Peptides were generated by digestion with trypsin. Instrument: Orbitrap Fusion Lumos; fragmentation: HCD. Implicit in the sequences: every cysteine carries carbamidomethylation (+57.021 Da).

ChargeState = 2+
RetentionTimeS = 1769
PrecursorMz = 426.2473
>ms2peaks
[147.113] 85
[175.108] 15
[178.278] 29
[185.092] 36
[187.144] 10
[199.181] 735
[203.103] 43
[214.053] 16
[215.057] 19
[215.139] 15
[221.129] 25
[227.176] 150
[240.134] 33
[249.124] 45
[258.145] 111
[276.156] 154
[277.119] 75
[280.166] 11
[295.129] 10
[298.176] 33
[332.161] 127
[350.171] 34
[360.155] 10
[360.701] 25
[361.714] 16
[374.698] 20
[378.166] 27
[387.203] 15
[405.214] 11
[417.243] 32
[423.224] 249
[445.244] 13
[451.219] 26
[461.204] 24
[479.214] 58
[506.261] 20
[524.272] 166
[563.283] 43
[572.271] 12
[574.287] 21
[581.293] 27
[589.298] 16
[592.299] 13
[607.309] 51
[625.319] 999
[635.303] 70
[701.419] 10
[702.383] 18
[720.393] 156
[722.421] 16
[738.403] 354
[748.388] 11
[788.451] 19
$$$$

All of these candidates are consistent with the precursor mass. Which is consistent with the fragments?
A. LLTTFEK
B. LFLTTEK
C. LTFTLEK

It's A: LLTTFEK. Ion types: b and y; matched: 7 for A, 3 for B and 4 for C.

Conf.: confident
Assignments: 147.113 is y1 | 175.108 is int. TT-28 | 185.092 is int. TT-18 | 187.144 is int. LT-28 | 199.181 is a2 | 203.103 is int. TT | 215.139 is int. LT | 221.129 is int. TF-28 | 227.176 is b2 | 249.124 is int. TF | 258.145 is y2-18 | 276.156 is y2 | 277.119 is int. FE | 332.161 is int. TTF-18 | 350.171 is int. TTF | 360.155 is int. TFE-18 | 360.701 is y6-18^2 | 378.166 is int. TFE | 405.214 is y3-18 | 417.243 is precursor-18^2 | 423.224 is y3 | 479.214 is int. TTFE | 506.261 is y4-18 | 524.272 is y4 | 607.309 is y5-18 | 625.319 is y5 | 720.393 is y6-18 | 738.403 is y6